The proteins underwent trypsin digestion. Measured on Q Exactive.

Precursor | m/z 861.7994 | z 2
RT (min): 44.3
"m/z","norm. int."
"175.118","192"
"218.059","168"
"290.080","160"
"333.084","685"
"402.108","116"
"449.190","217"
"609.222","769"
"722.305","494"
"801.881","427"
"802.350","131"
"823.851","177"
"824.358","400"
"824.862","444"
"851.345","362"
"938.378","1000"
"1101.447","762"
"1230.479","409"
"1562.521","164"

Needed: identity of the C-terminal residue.
Residue: arginine (R).

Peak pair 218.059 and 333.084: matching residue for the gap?
The step is 115.025; aspartate (D) has residue mass 115.027 and matches it.

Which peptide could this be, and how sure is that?
C[Carbamidomethyl]GDC[Carbamidomethyl]EYTDIC[Carbamidomethyl]GGC[Carbamidomethyl]R (99%)

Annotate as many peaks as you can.
938.378 y8; 609.222 y5; 1101.447 y9; 333.084 b3; 722.305 y6; 1230.479 y10; 449.190 y4; 175.118 y1; 218.059 b2; 290.080 internal C[Carbamidomethyl]E

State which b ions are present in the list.
b2 and b3.

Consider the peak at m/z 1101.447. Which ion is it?
The peak at m/z 1101.447 comes from y9, that is, the last 9 residues (YTDICGGCR), charge 1+.

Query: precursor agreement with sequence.
That is an error of -3.5 ppm, since the calculated m/z is 861.8024.

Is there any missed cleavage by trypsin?
Zero.